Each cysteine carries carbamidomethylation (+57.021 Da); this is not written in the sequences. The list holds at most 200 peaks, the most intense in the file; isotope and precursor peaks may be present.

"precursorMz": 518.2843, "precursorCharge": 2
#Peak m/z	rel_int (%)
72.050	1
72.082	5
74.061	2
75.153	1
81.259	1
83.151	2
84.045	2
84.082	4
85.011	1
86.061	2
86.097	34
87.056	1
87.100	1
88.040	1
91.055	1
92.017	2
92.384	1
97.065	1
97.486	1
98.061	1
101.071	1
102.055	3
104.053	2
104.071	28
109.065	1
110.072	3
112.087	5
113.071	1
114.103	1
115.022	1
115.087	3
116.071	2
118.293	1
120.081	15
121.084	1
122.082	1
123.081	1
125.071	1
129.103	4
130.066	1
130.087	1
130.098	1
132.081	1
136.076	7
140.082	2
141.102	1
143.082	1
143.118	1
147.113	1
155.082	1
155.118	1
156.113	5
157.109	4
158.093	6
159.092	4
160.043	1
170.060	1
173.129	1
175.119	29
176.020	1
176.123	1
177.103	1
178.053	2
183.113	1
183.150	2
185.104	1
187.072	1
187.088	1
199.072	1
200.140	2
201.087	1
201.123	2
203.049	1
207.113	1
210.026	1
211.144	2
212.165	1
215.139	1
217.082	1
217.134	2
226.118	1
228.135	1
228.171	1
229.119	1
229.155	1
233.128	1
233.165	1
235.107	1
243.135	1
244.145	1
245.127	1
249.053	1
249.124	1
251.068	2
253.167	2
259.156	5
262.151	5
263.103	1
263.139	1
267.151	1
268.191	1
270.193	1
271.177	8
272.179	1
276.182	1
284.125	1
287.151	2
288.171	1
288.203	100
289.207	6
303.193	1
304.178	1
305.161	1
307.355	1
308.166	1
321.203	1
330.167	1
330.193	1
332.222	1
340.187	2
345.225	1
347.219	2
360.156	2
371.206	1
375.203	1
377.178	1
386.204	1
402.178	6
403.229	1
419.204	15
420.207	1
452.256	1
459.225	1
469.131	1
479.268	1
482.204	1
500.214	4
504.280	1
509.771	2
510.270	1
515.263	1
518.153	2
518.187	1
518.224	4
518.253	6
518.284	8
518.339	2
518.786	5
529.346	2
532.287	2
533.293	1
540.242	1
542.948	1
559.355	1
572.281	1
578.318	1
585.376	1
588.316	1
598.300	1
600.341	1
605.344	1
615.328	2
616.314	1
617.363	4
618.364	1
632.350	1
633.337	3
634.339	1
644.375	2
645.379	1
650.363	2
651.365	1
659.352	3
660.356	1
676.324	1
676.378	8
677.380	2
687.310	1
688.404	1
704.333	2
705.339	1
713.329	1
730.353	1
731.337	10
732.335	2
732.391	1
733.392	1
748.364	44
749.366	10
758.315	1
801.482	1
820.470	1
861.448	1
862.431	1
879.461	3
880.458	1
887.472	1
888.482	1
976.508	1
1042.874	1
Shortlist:
1) RFDLTDIR [0.99]
Elemental formula: C45H74N14O14; Mass error: +3.0 ppm; Explained intensity: 62%; Bond coverage: 7 of 7; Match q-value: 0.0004
Peaks accounted for: immonium T = 74.061, immonium L/I = 86.097, immonium L/I 13C = 87.100, immonium D = 88.040, immonium R-NH3 = 112.087, immonium F = 120.081, immonium F 13C = 121.084, y1-H2O = 157.109, y1-NH3 = 158.093, y1 = 175.119, y1 13C = 176.123, int TD-H2O = 199.072, int DL-CO = 201.123, int LT = 215.139, int TD = 217.082, int DL = 229.119, int FD-CO = 235.107, int FD = 263.103, y2-H2O = 270.193, y2-NH3 = 271.177, y2-NH3 13C = 272.179, a2 = 276.182, b2-NH3 = 287.151, y2 = 288.203, y2 13C = 289.207, b2 = 304.178, b5-H2O 2+ = 308.166, int DLT = 330.167, y3-NH3 = 386.204, b3-NH3 = 402.178, y3 = 403.229, b3 = 419.204, b3 13C = 420.207, y4 = 504.280, prec-NH3 2+ = 509.771, prec-NH3 2+ 13C = 510.270, b4-NH3 = 515.263, prec 2+ = 518.284, prec 2+ 13C = 518.786, b4 = 532.287, b4 13C = 533.293, y5-NH3 = 600.341, a5 = 605.344, b5-H2O = 615.328, b5-NH3 = 616.314, y5 = 617.363, y5 13C = 618.364, b5 = 633.337, b5 13C = 634.339, b6-H2O = 730.353, b6-NH3 = 731.337, b6-NH3 13C = 732.335, y6 = 732.391, y6 13C = 733.392, b6 = 748.364, b6 13C = 749.366, b7 = 861.448, y7-NH3 = 862.431, y7 = 879.461, y7 13C = 880.458

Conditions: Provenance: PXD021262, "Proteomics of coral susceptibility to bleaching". Recorded for this sample: organism: Montipora capitata; material: coral tissue and skeletal matrix. The peptides result from digestion with trypsin. MS instrument: Q Exactive | fragmentation: HCD.